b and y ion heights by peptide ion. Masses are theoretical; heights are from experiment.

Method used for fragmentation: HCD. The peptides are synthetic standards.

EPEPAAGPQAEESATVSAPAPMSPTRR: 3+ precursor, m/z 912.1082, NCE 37
(175.119,23.00) [y1]
(227.103,85.99) [b2]
(308.680,1.00) [y5++]
(356.145,4.00) [b3]
(422.727,10.00) [y7++]
(458.245,2.00) [y8++]
(506.771,14.00) [y9++]
(524.235,1.00) [b5]
(529.320,4.00) [y4]
(542.290,4.00) [y10++]
(585.806,6.00) [y11++]
(595.272,3.00) [b6]
(616.353,2.00) [y5]
(635.340,4.00) [y12++]
(652.294,2.00) [b7]
(685.864,6.00) [y13++]
(721.383,6.00) [y14++]
(764.899,23.00) [y15++]
(829.420,22.00) [y16++]
(844.446,5.00) [y7]
(877.405,1.00) [b9]
(893.941,18.99) [y17++]
(929.460,34.01) [y18++]
(948.442,2.00) [b10]
(993.489,10.00) [y19++]
(1012.536,10.00) [y9]
(1042.016,56.98) [y20++]
(1070.526,100.00) [y21++]
(1083.573,3.00) [y10]
(1106.045,58.98) [y22++]
(1141.563,24.00) [y23++]
(1170.605,4.00) [y11]
(1190.090,50.00) [y24++]
(1254.611,6.00) [y25++]
(1269.673,2.00) [y12]
(1370.721,2.00) [y13]
(1528.790,3.00) [y15]

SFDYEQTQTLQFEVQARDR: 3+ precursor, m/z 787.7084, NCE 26
(175.119,6.45) [y1]
(235.108,20.43) [b2]
(350.135,43.02) [b3]
(510.765,2.15) [y8++]
(513.198,4.30) [b4]
(574.794,4.30) [y9++]
(631.336,6.45) [y10++]
(642.241,5.38) [b5]
(681.860,16.13) [y11++]
(745.889,21.51) [y12++]
(796.413,55.91) [y13++]
(860.442,66.65) [y14++]
(924.964,75.29) [y15++]
(1006.495,56.98) [y16++]
(1064.009,100.00) [y17++]
(1137.543,3.23) [y18++]

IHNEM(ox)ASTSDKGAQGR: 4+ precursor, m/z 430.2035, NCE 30
(175.119,3.00) [y1]
(232.140,12.00) [y2]
(247.622,6.00) [b4++]
(251.150,26.00) [b2]
(308.680,22.00) [y6++]
(321.139,36.01) [b5++]
(356.658,2.00) [b6++]
(360.199,15.00) [y3]
(365.193,12.00) [b3]
(366.193,15.00) [y7++]
(400.174,3.00) [b7++]
(409.709,56.98) [y8++]
(431.236,14.00) [y4]
(460.233,64.01) [y9++]
(488.258,100.00) [y5]
(494.236,54.98) [b4]
(496.225,3.00) [b14+++]
(503.749,54.00) [y10++]
(539.268,28.00) [y11++]
(616.353,21.00) [y6]
(641.271,26.00) [b5]
(712.308,11.00) [b6]
(731.379,14.00) [y7]
(818.411,12.00) [y8]
(919.459,1.00) [y9]

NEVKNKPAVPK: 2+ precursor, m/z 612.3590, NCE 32
(147.113,10.00) [y1]
(244.093,30.00) [b2]
(244.166,100.00) [y2]
(343.161,14.00) [b3]
(343.234,4.00) [y3]
(441.282,4.00) [y8++]
(471.256,1.00) [b4]
(490.816,14.00) [y9++]
(511.324,10.00) [y5]
(555.338,2.00) [y10++]
(585.299,5.00) [b5]
(639.419,8.00) [y6]
(713.394,5.00) [b6]
(753.462,12.00) [y7]
(881.557,16.00) [y8]
(980.552,37.01) [b9]

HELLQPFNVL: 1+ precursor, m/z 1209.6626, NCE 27
(267.109,7.00) [b2]
(380.193,9.00) [b3]
(493.277,12.00) [b4]
(589.334,21.00) [y5]
(621.336,100.00) [b5]
(717.393,13.00) [y6]
(718.388,4.00) [b6]
(865.457,8.00) [b7]
(943.561,6.00) [y8]
(979.500,17.00) [b8]
(1078.568,49.00) [b9]

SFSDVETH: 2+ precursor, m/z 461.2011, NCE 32
(156.077,100.00) [y1]
(235.108,34.01) [b2]
(257.124,68.99) [y2]
(386.167,25.00) [y3]
(485.235,29.00) [y4]
(600.262,25.00) [y5]
(687.294,83.01) [y6]

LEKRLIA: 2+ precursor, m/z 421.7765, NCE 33
(203.139,4.00) [y2]
(243.134,17.00) [b2]
(264.169,4.00) [b4++]
(300.713,8.00) [y5++]
(320.711,6.00) [b5++]
(365.235,10.00) [y6++]
(377.253,8.00) [b6++]
(472.324,13.00) [y4]
(527.330,11.00) [b4]
(600.419,98.00) [y5]
(640.414,30.00) [b5]
(729.462,100.00) [y6]